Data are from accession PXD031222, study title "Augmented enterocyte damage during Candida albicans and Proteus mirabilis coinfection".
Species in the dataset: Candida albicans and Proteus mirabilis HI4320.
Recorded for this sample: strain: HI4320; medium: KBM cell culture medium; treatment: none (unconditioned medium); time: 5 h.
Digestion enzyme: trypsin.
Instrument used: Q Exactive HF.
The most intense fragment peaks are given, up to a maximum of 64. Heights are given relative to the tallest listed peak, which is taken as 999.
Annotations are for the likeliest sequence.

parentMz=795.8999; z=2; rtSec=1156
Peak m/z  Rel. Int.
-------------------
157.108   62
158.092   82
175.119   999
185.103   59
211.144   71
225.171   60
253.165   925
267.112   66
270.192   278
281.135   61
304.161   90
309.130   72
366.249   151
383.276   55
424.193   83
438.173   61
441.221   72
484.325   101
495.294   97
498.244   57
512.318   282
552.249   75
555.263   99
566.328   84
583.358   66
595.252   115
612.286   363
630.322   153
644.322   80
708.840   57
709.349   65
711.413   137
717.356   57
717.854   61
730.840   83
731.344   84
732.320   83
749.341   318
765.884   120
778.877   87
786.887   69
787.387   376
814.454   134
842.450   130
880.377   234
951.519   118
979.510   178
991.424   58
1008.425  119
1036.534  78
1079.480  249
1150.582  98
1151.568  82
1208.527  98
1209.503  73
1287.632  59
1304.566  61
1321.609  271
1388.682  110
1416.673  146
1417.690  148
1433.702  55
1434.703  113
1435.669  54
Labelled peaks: 157.108 (y1-H2O) | 158.092 (y1-NH3) | 175.119 (y1) | 253.165 (b2-NH3) | 270.192 (b2) | 304.161 (y2) | 309.130 (internal HGGG) | 366.249 (b3-NH3) | 383.276 (b3) | 424.193 (y3-NH3) | 441.221 (y3) | 484.325 (a4) | 495.294 (b4-NH3) | 498.244 (y4) | 512.318 (b4) | 555.263 (y5) | 566.328 (b5-NH3) | 583.358 (b5) | 595.252 (y6-NH3) | 612.286 (y6) | 644.322 (b12++) | 708.840 (b13++) | 711.413 (b6) | 730.840 (y13-NH3++) | 731.344 (y7-H2O) | 732.320 (y7-NH3) | 749.341 (y7) | 786.887 (parent-H2O++) | 787.387 (parent-NH3++) | 814.454 (a7) | 842.450 (b7) | 880.377 (y8) | 951.519 (a8) | 979.510 (b8) | 991.424 (y9-NH3) | 1008.425 (y9) | 1036.534 (b9) | 1079.480 (y10) | 1150.582 (b11) | 1208.527 (y11) | 1287.632 (b12) | 1304.566 (y12-NH3) | 1321.609 (y12) | 1388.682 (a13) | 1416.673 (b13)
Call: IRLEAQMHGGGHER (99%)
Modifications: none | Backbone bonds with an ion: 12 of 13 | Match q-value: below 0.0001 | Measured neutral mass: 1589.785 Da